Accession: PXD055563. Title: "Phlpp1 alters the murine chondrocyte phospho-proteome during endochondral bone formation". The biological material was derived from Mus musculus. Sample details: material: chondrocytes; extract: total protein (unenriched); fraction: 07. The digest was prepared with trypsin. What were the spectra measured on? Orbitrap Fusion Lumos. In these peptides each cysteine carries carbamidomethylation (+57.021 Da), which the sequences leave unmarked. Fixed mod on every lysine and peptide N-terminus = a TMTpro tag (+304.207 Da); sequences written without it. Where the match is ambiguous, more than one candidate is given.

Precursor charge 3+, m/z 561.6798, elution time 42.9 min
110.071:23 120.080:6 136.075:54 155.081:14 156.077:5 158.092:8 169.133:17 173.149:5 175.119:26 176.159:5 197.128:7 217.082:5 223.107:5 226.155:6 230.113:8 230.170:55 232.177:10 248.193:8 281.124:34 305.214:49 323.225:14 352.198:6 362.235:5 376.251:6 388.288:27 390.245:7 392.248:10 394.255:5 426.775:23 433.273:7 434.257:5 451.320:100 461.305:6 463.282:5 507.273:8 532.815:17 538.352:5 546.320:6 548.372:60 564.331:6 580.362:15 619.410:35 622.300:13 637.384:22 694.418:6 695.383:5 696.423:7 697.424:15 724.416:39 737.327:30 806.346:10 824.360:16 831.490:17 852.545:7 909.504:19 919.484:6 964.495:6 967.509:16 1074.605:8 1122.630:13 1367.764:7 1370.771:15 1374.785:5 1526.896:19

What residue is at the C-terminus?
The residue is lysine (K).

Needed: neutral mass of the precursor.
Result 1682.018 Da; calc: (m/z − 1.00728) × 3.

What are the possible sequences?
KDPN(+0.98)APK (confidence 95%)

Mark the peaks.
cleaved tag (305.214), b2^2+ (426.775), y1 (451.320), b4^2+ (532.815), y2 (548.372), y3 (619.410), y5 (831.490), b2 (852.545)

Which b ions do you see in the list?
b2 and b4.